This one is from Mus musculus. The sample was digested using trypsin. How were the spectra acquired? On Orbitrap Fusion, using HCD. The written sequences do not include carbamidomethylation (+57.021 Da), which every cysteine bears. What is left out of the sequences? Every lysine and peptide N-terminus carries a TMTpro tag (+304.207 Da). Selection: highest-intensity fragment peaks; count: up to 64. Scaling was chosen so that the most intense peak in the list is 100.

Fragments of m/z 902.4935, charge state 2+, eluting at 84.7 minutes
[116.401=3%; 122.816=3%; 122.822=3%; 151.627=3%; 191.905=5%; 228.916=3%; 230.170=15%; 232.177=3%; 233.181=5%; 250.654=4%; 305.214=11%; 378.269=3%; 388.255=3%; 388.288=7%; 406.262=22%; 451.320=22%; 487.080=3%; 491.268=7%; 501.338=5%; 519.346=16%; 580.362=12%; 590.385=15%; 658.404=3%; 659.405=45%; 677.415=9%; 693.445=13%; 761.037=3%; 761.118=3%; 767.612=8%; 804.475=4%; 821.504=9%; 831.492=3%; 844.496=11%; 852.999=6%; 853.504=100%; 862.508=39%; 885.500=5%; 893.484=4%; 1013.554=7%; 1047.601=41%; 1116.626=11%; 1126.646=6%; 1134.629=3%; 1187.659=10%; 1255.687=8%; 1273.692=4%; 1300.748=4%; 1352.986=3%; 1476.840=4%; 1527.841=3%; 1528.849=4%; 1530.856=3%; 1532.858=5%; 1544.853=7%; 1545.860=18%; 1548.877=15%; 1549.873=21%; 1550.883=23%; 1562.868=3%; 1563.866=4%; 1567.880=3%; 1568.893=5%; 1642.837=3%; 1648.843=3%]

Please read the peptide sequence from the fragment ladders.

The precursor at m/z 902.4935, charge 2+, has a neutral mass of 1802.972 Da.

y series from the C-terminal end, starting value H2O + H+ (19.018):
y1 451.320: +432.302 = K(+304.21)
y2 580.362: +129.042 = E
y3 693.445: +113.083 = L/I
y4 821.504: +128.059 = Q
y6 1047.601: +226.097 = maybe E + P; order not shown
From: last y ion; to: whole peptide (MH+); difference: 756.38 = a stretch of undetermined residues

Start at 1.007 (a proton) and follow the b series from the N-terminus:
b1 406.262: +405.255 = T with the terminal +304.21
b2 519.346: +113.084 = L/I
b3 590.385: +71.039 = A

Joining the ladders at b 590.385 and y 1047.601: 167.00 = S(+79.97)

These steps get as far as TLAS(ph)[226.097]QLEK, leaving the gaps open. Any L could be I.

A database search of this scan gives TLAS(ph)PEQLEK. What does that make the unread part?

Gap 226.097 -> PE (226.095)
Whole peptide: calculated 1802.968 Da, measured 1802.972.

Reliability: 0.99
Marked peaks: parent-H3PO4 2+ 853.504, b4-H3PO4 659.405, y6 1047.601, y1 451.320, b1 406.262, b2 519.346, b3 590.385, y3 693.445, y2 580.362, whole tag 305.214, y7-H3PO4 1116.626, y8-H3PO4 1187.659, y4 821.504, b9-H3PO4 1255.687, b7-H3PO4 1013.554, b8-H3PO4 1126.646, b6-H3PO4 885.500, b2-H2O 501.338, y9-H3PO4 1300.748, parent-H2O 2+ 893.484, y4-NH3 804.475, a1 378.269